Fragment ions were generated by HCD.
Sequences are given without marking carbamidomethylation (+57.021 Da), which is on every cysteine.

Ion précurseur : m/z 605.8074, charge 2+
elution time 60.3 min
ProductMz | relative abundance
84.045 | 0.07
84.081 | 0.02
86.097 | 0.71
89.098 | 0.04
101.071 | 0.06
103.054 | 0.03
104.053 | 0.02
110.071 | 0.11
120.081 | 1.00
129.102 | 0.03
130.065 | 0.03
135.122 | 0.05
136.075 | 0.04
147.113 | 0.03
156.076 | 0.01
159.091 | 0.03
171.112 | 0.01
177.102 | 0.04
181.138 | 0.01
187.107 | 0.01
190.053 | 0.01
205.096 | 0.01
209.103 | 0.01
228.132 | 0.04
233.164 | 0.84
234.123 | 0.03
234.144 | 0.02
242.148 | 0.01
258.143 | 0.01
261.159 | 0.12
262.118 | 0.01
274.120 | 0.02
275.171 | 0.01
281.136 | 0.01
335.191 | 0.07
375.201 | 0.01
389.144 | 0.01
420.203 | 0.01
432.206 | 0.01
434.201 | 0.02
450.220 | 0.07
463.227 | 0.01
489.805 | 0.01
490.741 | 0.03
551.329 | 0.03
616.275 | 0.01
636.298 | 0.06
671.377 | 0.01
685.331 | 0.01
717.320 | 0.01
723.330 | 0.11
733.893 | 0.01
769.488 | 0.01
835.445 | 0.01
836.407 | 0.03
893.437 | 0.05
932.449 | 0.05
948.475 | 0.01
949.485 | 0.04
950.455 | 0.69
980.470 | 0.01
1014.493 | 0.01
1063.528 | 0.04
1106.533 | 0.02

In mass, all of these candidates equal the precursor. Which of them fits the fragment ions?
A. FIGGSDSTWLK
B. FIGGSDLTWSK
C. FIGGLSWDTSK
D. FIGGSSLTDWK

Answer: C

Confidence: confident
Labelled peaks:
| m/z | ion |
|---|---|
| 147.113 | y1 +K |
| 234.144 | y2 +S |
| 335.191 | y3 +T |
| 450.220 | y4 +D |
| 636.298 | y5 +W |
| 723.330 | y6 +S |
| 836.407 | y7 +L |
| 893.437 | y8 +G |
| 950.455 | y9 +G |
| 261.159 | b2 +FI |
| 375.201 | b4 +GG |
| 129.102 | y1-H2O |
| 432.206 | y4-H2O |
| 932.449 | y9-H2O |
| 233.164 | a2 |
| 171.112 | internal-IG |
| 228.132 | internal-IGG |
| 258.143 | internal-GLS |
| 274.120 | internal-SW |
| 389.144 | internal-SWD |
| 84.081 | imm. K-NH3 |
| 86.097 | imm. L/I |
| 120.081 | imm. F |
| 159.091 | imm. W |